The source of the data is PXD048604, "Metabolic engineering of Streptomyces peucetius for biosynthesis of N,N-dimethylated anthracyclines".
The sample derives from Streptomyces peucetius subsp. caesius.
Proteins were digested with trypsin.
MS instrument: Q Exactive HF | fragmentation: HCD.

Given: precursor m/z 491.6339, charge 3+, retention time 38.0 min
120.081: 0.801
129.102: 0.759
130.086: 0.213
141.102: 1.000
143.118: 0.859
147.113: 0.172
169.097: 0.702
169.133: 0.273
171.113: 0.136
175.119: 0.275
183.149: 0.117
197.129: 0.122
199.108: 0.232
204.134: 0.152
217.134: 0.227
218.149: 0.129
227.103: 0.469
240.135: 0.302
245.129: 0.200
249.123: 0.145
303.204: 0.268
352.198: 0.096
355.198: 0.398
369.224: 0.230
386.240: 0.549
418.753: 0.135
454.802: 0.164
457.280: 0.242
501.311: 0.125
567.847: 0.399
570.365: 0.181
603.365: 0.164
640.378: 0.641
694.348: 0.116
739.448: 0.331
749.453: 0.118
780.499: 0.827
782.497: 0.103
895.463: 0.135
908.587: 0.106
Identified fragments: [(129.102, "y1-18"), (130.086, "y1-17"), (143.118, "a2"), (147.113, "y1"), (171.113, "b2"), (218.149, "y2"), (240.135, "APA internal"), (355.198, "PEK internal"), (386.240, "y4"), (454.802, "y9^2+"), (457.280, "y5"), (567.847, "y11^2+"), (570.365, "y6"), (603.365, "y12^2+"), (780.499, "y8"), (908.587, "y9")]
Candidates, best first: {"GLPAPEKPLLAPAAK": "high, 99%"}
Modifications: none | Monoisotopic mass: 1471.8762 Da | Intensity explained: 44% | Bonds covered: 10 of 14 | Protein's organism: Streptomyces peucetius | Precursor neutral mass: 1471.880 Da